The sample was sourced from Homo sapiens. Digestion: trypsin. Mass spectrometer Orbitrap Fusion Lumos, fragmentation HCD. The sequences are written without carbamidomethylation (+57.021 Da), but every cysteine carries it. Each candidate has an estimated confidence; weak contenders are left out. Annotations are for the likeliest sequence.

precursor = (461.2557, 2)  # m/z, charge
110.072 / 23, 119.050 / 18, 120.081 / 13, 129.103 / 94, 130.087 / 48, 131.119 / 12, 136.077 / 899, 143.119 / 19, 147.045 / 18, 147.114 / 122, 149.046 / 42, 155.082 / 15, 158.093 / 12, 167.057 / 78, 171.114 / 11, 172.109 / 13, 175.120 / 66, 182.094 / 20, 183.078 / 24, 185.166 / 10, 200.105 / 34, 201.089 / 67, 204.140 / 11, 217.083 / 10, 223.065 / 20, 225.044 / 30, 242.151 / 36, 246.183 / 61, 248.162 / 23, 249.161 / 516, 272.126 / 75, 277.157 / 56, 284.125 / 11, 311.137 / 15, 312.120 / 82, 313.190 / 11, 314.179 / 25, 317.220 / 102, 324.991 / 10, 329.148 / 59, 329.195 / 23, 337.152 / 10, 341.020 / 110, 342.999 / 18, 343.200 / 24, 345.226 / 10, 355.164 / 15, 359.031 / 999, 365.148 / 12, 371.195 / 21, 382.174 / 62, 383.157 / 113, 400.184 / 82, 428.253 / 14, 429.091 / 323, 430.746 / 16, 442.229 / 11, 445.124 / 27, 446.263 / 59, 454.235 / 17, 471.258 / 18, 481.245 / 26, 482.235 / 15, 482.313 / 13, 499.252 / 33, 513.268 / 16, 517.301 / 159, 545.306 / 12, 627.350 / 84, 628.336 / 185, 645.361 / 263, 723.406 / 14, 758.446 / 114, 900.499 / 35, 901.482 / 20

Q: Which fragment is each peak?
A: y1 (147.114), y2 (246.183), y3 (317.220), y4 (446.263), y5 (517.301), y6 (645.361), y7 (758.446), b2 (277.157), y1-H2O (129.103), y1-NH3 (130.087), y4-H2O (428.253), y6-H2O (627.350), y6-NH3 (628.336), y6-H2O²⁺ (314.179), a2 (249.161), internal AV-CO (143.119), internal AV (171.114), internal QA-CO (172.109), internal AE-H2O (183.078), internal QA (200.105), internal AE (201.089), internal LQ (242.151), internal AEA (272.126), internal QAE-H2O (311.137), internal LQA (313.190), internal QAE (329.148), internal AEAV (371.195), internal QAEA (400.184), internal LQAE (442.229), immonium Y (136.077)

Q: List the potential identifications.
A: {"YLQAEAVK": "99%"}

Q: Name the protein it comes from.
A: Sentrin-specific protease 3 (SENP3, Q9H4L4), residues 498 to 505.